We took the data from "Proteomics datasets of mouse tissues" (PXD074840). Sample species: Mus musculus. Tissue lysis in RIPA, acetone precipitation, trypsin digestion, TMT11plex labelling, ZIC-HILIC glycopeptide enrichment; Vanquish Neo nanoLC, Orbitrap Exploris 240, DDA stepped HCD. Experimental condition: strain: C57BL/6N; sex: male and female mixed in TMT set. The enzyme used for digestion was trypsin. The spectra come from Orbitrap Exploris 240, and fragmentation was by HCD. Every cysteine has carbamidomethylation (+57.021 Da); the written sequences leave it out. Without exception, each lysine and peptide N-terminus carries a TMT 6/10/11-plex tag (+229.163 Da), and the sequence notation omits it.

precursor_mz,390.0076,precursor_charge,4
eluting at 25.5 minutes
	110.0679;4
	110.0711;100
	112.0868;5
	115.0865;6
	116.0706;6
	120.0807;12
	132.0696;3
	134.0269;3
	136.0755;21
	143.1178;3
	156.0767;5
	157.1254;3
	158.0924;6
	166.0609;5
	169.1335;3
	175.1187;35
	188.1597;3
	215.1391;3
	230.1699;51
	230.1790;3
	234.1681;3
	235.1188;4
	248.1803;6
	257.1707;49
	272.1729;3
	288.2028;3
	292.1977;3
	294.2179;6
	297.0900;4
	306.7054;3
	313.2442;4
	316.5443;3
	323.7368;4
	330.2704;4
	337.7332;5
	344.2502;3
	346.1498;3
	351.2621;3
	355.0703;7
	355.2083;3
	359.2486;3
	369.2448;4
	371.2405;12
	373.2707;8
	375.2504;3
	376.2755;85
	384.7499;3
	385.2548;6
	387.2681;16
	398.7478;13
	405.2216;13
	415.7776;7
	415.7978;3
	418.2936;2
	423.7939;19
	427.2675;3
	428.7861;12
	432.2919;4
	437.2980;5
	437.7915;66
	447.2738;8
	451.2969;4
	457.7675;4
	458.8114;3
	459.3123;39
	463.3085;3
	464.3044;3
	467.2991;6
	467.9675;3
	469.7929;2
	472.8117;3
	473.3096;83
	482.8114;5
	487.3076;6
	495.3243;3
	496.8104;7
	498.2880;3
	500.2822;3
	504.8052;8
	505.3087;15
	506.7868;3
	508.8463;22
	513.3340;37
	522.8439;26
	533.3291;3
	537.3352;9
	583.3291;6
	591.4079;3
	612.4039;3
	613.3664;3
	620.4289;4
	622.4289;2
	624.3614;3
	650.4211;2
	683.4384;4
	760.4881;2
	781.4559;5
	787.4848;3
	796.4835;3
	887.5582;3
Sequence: SKVTAVHK (0.99)
Calculated monoisotopic mass: 1556.0018 Da
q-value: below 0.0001
Organism: Mus musculus
Assigned peaks:
110.0711 imm H
230.1699 whole tag
257.1707 y2(2+)
306.7054 y3(2+)
337.7332 b2(2+)
359.2486 y1-17
376.2755 y1
387.2681 b3(2+)
428.7861 b4-18(2+)
437.7915 b4(2+)
464.3044 b5-18(2+)
473.3096 b5(2+)
495.3243 y2-18
513.3340 y2
522.8439 b6(2+)
612.4039 y3
683.4384 y4